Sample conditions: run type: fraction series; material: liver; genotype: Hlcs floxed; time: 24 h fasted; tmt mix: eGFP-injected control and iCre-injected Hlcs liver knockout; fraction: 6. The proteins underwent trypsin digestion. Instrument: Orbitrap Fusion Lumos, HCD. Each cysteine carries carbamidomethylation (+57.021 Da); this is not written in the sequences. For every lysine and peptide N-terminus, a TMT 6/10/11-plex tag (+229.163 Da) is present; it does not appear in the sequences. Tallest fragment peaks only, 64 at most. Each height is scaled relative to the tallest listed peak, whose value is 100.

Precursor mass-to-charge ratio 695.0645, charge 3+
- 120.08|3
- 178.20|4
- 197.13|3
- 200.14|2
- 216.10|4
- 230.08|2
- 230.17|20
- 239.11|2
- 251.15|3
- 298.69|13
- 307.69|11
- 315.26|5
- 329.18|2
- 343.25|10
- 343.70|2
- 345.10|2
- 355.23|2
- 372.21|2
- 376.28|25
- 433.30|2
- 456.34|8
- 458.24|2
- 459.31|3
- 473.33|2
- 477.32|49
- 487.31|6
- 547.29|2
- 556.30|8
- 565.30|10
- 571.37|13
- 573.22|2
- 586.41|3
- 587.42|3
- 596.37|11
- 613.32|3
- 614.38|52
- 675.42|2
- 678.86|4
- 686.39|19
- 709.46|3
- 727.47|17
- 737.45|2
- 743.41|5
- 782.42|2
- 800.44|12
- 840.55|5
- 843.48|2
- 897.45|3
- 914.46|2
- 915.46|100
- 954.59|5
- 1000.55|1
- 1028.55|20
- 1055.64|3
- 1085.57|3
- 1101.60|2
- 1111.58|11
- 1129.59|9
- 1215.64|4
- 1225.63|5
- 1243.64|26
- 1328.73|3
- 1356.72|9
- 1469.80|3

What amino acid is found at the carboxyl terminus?
Residue: lysine (K).

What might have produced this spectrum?
ILDDGGDLTNLIHTK [almost certain]

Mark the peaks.
int. TN at 216.10, int. DGG at 230.08, whole tag at 230.17, int. HT at 239.11, int. IH at 251.15, y3-H2O++ at 298.69, y3++ at 307.69, a1 at 315.26, int. LTN at 329.18, b1 at 343.25, int. DDGG at 345.10, y4-H2O++ at 355.23, y1 at 376.28, b2 at 456.34, y2-H2O at 459.31, y2 at 477.32, b3 at 571.37, y3-H2O at 596.37, y3 at 614.38, b4 at 686.39, y4-H2O at 709.46, y4 at 727.47, b5 at 743.41, b6-H2O at 782.42, b6 at 800.44, y5 at 840.55, b7-H2O at 897.45, b7 at 915.46, y6 at 954.59, a8 at 1000.55, b8 at 1028.55, y7 at 1055.64, a9 at 1101.60, b9-H2O at 1111.58, b9 at 1129.59, a10 at 1215.64, b10-H2O at 1225.63, b10 at 1243.64, a11 at 1328.73, b11 at 1356.72, b12 at 1469.80